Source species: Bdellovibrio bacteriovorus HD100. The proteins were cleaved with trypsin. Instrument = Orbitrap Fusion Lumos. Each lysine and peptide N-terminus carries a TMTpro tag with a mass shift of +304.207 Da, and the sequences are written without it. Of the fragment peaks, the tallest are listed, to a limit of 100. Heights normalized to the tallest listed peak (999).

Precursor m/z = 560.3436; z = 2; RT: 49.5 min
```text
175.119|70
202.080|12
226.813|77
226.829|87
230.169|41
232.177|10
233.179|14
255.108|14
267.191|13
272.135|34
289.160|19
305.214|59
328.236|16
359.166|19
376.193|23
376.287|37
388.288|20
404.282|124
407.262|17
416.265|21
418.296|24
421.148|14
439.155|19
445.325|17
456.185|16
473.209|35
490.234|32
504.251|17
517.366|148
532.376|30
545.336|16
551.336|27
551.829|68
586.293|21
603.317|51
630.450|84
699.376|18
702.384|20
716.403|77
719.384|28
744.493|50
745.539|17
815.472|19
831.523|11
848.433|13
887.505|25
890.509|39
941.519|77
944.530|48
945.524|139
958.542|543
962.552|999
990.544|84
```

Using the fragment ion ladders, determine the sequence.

The 2+ precursor ion, m/z 560.3436, has neutral mass 1118.673 Da.

y series read C-terminus first; origin at water plus a proton (19.018):
y1 175.119: +156.101 = R
y2 289.160: +114.041 = N
y3 376.193: +87.033 = S
y4 490.234: +114.041 = N
y5 603.317: +113.083 = L/I
y6 716.403: +113.086 = L/I
From: last y ion; to: whole peptide (MH+); difference: 403.28 = V with the terminal +304.21

b fragments, read from the N-terminus, starting with one proton (1.007):
b1 404.282: +403.275 = V with the terminal +304.21
b2 517.366: +113.084 = L/I
b3 630.450: +113.084 = L/I
b4 744.493: +114.043 = N
b5 831.523: +87.030 = S
Subtract the last b ion from the whole peptide (MH+, less water): 270.15 = possibly N + R (order not shown)

The assignment is VLLNSNR, and calculation gives its mass as 1118.673 Da. The masses do not tell L from I, so that choice is not read from the ladders.

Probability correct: 0.99
Annotation: 175.12 (y1), 272.14 (y2-17), 289.16 (y2), 305.21 (whole tag), 359.17 (y3-17), 376.19 (y3), 376.29 (a1), 404.28 (b1), 473.21 (y4-17), 490.23 (y4), 517.37 (b2), 551.34 (precursor-18(2+)), 551.83 (precursor-17(2+)), 586.29 (y5-17), 603.32 (y5), 630.45 (b3), 699.38 (y6-17), 716.40 (y6), 744.49 (b4), 831.52 (b5)